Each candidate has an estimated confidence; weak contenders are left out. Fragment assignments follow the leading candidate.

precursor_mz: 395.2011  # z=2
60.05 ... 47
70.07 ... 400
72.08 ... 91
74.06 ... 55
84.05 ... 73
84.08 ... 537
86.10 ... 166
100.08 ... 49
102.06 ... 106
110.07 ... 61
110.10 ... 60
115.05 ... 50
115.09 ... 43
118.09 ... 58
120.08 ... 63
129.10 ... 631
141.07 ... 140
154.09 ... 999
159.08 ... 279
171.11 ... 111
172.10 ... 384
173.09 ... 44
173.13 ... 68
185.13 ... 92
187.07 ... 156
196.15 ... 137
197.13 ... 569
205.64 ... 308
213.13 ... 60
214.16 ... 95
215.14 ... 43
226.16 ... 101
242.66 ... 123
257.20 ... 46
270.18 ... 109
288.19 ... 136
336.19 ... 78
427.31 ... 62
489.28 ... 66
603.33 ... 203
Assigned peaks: [(60.05, "imm(S)"), (84.05, "imm(E-H2O)"), (86.10, "imm(L/I)"), (102.06, "imm(E)"), (159.08, "a2"), (187.07, "b2"), (288.19, "y2"), (489.28, "y5"), (603.33, "y7")]
Plausible peptides:
#1 GEGGGGSRL	90%
Elemental formula: C30H52N12O13; Calculated mass: 788.3777 Da; Error: +12.6 ppm; Share of listed intensity explained: 18%; Backbone bonds with an ion: 3 of 8; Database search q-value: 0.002; Protein match: SH2B adapter protein 1 (SH2B1, Q9NRF2); Protein positions: 298-306; Observed mass: 788.388 Da

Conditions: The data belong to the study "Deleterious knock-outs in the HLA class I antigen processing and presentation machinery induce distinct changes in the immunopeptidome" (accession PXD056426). The sample was prepared from Homo sapiens. Sample details: strain: HAP1; material: cultured cells; extract: HLA class I immunopeptides (W6/32 immunoprecipitation). Enzyme: none (no digestion step). Peptides were fragmented with HCD and the spectra were recorded on Q Exactive HF.